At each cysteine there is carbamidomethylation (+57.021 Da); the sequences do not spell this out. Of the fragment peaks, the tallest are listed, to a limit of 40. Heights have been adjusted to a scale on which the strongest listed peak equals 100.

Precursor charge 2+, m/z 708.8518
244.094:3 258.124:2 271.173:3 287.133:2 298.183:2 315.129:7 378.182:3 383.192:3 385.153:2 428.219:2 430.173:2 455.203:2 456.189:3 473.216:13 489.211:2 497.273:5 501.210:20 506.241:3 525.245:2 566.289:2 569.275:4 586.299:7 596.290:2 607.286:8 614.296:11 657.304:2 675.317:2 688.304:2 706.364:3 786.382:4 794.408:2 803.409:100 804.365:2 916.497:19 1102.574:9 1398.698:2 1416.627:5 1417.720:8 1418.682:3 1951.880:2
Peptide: GADAWIPVTQACK (confidence 0.99)
PTMs: only the fixed ones
Molecular formula: C62H97N17O19S
Mass error: +1.6 ppm
Intensity explained: 80%
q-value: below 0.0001
Fragment ions:
803.409 → y7+
501.210 → b5+
916.497 → y8+
473.216 → a5+
614.296 → b6+
1102.574 → y9+
607.286 → y5+
586.299 → a6+
315.129 → b4+
497.273 → int(PVTQA)
786.382 → y7-NH3+
506.241 → y4+
378.182 → y3+
244.094 → b3+
706.364 → y6+
287.133 → a4+
657.304 → int(PVTQAC)
596.290 → b6-H2O+
258.124 → int(AW)
489.211 → y4-NH3+

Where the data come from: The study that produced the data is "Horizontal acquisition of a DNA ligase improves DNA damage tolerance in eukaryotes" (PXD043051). The sample analysed here came from Adineta vaga. Experimental condition: material: whole animal soluble protein extract. The digestion used trypsin. MS used: timsTOF Pro.